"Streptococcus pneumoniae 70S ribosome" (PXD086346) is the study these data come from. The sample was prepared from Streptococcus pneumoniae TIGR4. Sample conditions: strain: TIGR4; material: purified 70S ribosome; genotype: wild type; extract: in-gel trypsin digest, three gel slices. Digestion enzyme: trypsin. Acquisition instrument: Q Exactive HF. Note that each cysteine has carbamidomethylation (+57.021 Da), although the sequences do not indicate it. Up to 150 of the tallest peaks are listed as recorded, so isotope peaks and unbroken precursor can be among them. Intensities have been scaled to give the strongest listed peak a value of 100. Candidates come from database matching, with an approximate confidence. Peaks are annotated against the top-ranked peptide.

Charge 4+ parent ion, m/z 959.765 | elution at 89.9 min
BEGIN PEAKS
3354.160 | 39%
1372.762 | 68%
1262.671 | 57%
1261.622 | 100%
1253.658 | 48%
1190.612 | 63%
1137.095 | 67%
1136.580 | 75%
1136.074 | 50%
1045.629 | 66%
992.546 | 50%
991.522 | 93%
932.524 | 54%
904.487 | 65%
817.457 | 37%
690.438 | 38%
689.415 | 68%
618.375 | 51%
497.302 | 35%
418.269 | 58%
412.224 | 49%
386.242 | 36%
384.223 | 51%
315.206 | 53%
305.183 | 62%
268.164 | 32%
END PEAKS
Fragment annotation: 305.183 y3, 418.269 y4, 618.375 y6, 689.415 y7, 817.457 y8, 904.487 y9, 991.522 y10, 384.223 b4, 497.302 b5, 932.524 b9, 1045.629 b10, 1136.074 b20++, 1136.580 b20++ M+1
Proposed peptides:
1) IVNGLVAQHLPDDFRPQLEQVLTNFSSQATVLASK (60%)
2) other (40%)
Neutral mass: 3835.031 Da